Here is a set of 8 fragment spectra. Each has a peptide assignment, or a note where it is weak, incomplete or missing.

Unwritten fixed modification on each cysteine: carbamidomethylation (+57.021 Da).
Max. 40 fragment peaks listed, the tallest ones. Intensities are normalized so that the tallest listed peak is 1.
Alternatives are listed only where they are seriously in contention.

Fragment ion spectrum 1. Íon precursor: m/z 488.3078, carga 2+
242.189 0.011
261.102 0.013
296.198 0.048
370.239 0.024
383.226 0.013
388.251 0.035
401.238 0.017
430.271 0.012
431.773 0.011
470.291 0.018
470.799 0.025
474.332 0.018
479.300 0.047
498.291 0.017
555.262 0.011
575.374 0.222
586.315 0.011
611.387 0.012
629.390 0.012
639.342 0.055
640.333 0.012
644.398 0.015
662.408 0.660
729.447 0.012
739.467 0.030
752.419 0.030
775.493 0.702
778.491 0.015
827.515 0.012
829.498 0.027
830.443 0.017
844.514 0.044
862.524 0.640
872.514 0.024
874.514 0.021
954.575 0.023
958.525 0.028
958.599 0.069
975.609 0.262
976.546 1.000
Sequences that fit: {"LSLSTK[hydroxyisobutyryl]LK": 0.85, "another sequence or form": 0.15}
Modified residues: hydroxyisobutyrylation on K6; Elemental formula: C44H82N10O14; Neutral mass: 974.601 Da
Labelled peaks:
474.332 → y3
575.374 → y4
662.408 → y5
775.493 → y6
388.251 → y6 2+
862.524 → y7
431.773 → y7 2+
401.238 → b4
829.498 → b7
644.398 → y5-H2O
844.514 → y7-H2O
296.198 → b3-H2O
383.226 → b4-H2O
479.300 → precursor-H2O 2+
975.609 → precursor

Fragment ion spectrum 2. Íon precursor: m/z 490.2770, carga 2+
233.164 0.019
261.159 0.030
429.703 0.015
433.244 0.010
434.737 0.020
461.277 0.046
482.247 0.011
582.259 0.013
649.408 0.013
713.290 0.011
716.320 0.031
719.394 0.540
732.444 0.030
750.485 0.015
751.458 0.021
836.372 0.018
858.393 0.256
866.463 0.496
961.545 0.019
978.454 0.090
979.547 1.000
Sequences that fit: {"IFK[Lactyl]SDGLK": 0.35, "another sequence or form": 0.65}
Neutral mass: 978.539 Da
Labelled peaks:
719.394 → y6
866.463 → y7
261.159 → b2
461.277 → b3
233.164 → a2
979.547 → precursor

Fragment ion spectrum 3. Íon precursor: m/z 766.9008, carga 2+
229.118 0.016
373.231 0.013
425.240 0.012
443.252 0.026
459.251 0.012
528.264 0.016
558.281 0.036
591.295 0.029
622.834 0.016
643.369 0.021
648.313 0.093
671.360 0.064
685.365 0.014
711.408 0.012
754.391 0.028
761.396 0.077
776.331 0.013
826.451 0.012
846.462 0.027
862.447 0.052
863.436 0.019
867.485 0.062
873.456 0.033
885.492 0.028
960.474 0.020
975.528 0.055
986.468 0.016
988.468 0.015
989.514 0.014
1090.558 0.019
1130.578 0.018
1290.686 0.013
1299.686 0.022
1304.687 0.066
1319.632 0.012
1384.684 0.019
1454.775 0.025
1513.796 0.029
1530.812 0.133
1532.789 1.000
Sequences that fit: {"LDK[hydroxyisobutyryl]DLTIGQMQGK": 0.90}
Modified residues: hydroxyisobutyrylation on K3; Elemental formula: C65H113N17O23S; Neutral mass: 1531.787 Da
Labelled peaks:
591.295 → y5
648.313 → y6
761.396 → y7
862.447 → y8
975.528 → y9
1090.558 → y10
1304.687 → y11
229.118 → b2
443.252 → b3
558.281 → b4
671.360 → b5
885.492 → b7
425.240 → b3-H2O
754.391 → b6-H2O
867.485 → b7-H2O
643.369 → a5
1532.789 → precursor

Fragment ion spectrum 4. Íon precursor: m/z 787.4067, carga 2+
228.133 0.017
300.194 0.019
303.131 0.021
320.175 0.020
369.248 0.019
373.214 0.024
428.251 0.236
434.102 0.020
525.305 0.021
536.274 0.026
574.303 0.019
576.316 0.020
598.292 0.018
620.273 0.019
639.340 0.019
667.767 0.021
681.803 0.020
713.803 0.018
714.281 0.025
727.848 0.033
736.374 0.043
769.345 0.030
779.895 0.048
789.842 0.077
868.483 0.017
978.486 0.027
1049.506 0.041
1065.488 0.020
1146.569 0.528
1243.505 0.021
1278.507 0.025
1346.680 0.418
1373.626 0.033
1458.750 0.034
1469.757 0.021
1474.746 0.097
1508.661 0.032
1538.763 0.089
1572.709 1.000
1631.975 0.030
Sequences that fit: {"VQK[Lactyl]PPTDVTYPEK": 0.90}
Modified residues: lactylation on K3; Elemental formula: C71H112N16O24; Neutral mass: 1572.799 Da
Labelled peaks:
373.214 → y3
536.274 → y4
736.374 → y6
1049.506 → y9
1146.569 → y10
1346.680 → y11
1474.746 → y12
228.133 → b2
428.251 → b3
525.305 → b4

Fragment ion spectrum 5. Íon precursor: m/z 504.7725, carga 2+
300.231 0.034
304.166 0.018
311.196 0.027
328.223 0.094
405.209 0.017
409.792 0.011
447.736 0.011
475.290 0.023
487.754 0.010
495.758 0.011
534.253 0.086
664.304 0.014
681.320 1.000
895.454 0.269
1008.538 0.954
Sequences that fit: {"LK[hydroxyisobutyryl]FETER": 0.90}
Modified residues: hydroxyisobutyrylation on K2; Elemental formula: C45H73N11O15; Neutral mass: 1007.530 Da
Labelled peaks:
304.166 → y2
405.209 → y3
534.253 → y4
681.320 → y5
895.454 → y6
328.223 → b2
475.290 → b3
311.196 → b2-NH3
300.231 → a2
1008.538 → precursor

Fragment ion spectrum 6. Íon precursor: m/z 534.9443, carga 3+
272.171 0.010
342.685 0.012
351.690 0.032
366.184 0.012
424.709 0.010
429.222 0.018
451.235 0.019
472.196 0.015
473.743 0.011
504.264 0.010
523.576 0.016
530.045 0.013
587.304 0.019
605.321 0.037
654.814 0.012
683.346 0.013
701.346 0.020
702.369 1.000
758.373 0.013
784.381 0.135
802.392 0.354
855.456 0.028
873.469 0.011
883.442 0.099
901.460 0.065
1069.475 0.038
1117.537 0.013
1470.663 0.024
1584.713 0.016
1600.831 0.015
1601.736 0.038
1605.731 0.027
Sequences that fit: {"DKEK[hydroxyisobutyryl]NTVPWFPR": 0.45, "DK[hydroxyisobutyryl]EKNTVPWFPR": 0.40}
Neutral mass: 1601.811 Da
Labelled peaks (top candidate):
272.171 → y2
605.321 → y4
702.369 → y5
351.690 → y5 2+
587.304 → b4
701.346 → b5
802.392 → b6
901.460 → b7
451.235 → b7 2+
784.381 → b6-H2O
883.442 → b7-H2O
873.469 → a7

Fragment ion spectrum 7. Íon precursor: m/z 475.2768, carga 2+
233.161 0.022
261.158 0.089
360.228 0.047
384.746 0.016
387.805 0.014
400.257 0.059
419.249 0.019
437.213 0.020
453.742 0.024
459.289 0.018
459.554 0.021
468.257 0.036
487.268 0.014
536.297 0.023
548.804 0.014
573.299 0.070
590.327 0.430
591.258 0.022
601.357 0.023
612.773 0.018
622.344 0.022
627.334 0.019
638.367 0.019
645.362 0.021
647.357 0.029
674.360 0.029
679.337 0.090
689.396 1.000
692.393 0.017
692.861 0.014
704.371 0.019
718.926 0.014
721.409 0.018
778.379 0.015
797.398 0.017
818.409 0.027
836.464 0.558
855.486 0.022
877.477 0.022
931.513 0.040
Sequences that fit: {"LFVNK[hydroxyisobutyryl]SR": 0.90}
Modified residues: hydroxyisobutyrylation on K5; Elemental formula: C43H72N12O12; Neutral mass: 948.539 Da
Labelled peaks:
590.327 → y4
689.396 → y5
836.464 → y6
261.158 → b2
360.228 → b3
573.299 → y4-NH3

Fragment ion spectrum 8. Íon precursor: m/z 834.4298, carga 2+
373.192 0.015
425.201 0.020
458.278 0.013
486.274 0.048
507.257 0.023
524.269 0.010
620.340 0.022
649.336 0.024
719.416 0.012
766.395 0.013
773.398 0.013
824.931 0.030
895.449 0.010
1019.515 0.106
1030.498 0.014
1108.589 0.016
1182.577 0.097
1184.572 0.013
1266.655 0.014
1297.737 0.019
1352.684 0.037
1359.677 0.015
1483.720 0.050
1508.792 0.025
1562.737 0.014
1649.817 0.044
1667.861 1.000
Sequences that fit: {"ALMGLYN[Deamidated]GQVLCK[Lactyl]K": 0.35, "another sequence or form": 0.65}
Neutral mass: 1666.845 Da
Labelled peaks:
507.257 → y3
620.340 → y4
719.416 → y5
1019.515 → y8
1182.577 → y9
1352.684 → y11
1483.720 → y12
373.192 → b4
486.274 → b5
649.336 → b6
1030.498 → b10-H2O
458.278 → a5

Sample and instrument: The sample was taken from Mus musculus. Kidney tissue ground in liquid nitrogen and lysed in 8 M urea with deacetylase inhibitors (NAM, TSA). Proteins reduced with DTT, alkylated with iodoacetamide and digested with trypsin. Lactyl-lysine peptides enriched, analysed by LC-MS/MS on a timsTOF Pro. Protease for the digest: trypsin. Instrument: timsTOF Pro. Peaks come from MaxQuant's processed lists, in which most multiply charged fragments are given as 1+.